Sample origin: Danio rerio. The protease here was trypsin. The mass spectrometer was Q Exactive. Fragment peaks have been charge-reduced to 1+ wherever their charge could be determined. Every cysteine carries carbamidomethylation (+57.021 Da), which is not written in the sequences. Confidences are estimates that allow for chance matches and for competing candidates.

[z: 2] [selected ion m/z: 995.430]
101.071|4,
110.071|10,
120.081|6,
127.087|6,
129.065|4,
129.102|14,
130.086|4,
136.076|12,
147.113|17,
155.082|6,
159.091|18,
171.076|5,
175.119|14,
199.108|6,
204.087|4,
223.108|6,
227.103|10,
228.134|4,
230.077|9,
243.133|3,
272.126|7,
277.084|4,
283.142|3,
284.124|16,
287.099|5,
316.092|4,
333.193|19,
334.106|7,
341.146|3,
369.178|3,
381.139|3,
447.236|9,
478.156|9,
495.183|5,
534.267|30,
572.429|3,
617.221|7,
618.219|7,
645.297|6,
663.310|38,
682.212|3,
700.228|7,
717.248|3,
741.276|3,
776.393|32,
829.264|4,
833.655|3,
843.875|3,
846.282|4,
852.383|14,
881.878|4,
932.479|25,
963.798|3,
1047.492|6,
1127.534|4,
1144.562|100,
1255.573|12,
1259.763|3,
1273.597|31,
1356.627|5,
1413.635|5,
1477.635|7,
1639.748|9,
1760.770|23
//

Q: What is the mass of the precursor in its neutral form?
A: 1988.845 Da, from (m/z − 1.00728) × 2.

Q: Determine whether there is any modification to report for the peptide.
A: Yes. On the peptide: oxidation on M7.

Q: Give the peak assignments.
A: 147.113 -> y1 +K; 333.193 -> y2 +W; 447.236 -> y3 +N; 534.267 -> y4 +S; 663.310 -> y5 +E; 776.393 -> y6 +I; 932.479 -> y8 +GV; 1047.492 -> y9 +D; 1144.562 -> y10 +P; 1273.597 -> y11 +E; 852.383 -> y15^2+; 1760.770 -> y16 +G; 230.077 -> b2 +DN; 287.099 -> b3 +G; 717.248 -> b7; 846.282 -> b8 +E; 129.102 -> y1-H2O; 130.086 -> y1-NH3; 645.297 -> y5-H2O; 1127.534 -> y10-NH3; 1639.748 -> y15-CH4SO; 843.875 -> y15-NH3^2+; 495.183 -> b5-H2O; 700.228 -> b7-NH3; 829.264 -> b8-NH3; 127.087 -> int GP-CO; 155.082 -> int GP; 199.108 -> int PE-CO; 227.103 -> int PE; 243.133 -> int IE; 272.126 -> int DGV; 277.084 -> int M(ox)E; 284.124 -> int GPE; 334.106 -> int EGM(ox); 341.146 -> int GPEG; 369.178 -> int PDGV; 159.091 -> W immonium

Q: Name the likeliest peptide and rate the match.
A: DNGPEGM(ox)EPDGVIESNWK
P(correct): 99%